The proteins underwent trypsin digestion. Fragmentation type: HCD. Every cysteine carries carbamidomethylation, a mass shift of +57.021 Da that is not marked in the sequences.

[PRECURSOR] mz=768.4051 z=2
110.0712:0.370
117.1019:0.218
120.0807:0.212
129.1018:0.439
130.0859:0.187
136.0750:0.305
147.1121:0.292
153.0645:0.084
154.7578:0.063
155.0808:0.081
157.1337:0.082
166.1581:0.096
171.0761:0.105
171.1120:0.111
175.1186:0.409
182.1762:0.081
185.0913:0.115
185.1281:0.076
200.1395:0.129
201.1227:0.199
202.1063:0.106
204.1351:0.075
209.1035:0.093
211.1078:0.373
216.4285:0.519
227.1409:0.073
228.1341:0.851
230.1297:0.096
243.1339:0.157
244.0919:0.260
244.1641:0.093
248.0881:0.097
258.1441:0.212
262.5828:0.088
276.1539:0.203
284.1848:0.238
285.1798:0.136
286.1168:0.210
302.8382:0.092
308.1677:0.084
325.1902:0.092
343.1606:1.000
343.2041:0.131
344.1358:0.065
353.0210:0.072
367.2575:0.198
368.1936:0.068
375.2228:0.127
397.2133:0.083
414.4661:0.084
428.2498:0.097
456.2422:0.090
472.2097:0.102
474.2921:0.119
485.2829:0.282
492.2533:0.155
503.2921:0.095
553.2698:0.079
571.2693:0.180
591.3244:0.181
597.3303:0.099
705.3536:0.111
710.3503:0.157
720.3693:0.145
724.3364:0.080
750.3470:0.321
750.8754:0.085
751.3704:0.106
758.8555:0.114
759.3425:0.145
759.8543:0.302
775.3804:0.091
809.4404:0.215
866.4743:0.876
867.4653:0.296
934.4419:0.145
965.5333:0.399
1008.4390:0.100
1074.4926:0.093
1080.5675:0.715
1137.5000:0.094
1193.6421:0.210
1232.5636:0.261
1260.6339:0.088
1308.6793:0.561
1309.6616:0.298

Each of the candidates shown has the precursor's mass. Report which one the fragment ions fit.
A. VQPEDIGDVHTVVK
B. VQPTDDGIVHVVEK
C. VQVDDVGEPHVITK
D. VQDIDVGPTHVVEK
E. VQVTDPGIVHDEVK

Final answer: D, VQDIDVGPTHVVEK.

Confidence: 99%
Assignments: y1 147.1121, y2 276.1539, y3 375.2228, y4 474.2921, y7 809.4404, y8 866.4743, y9 965.5333, y10 1080.5675, y11 1193.6421, y11++ 597.3303, y12 1308.6793, b2 228.1341, b3 343.1606, b4 456.2422, b5 571.2693, b12 1260.6339, y1-H2O 129.1018, y1-NH3 130.0859, y2-H2O 258.1441, y13-NH3++ 710.3503, b2-NH3 211.1078, b5-H2O 553.2698, a2 200.1395, a4 428.2498, int(GP) 155.0808, int(QD) 244.0919, immonium H 110.0712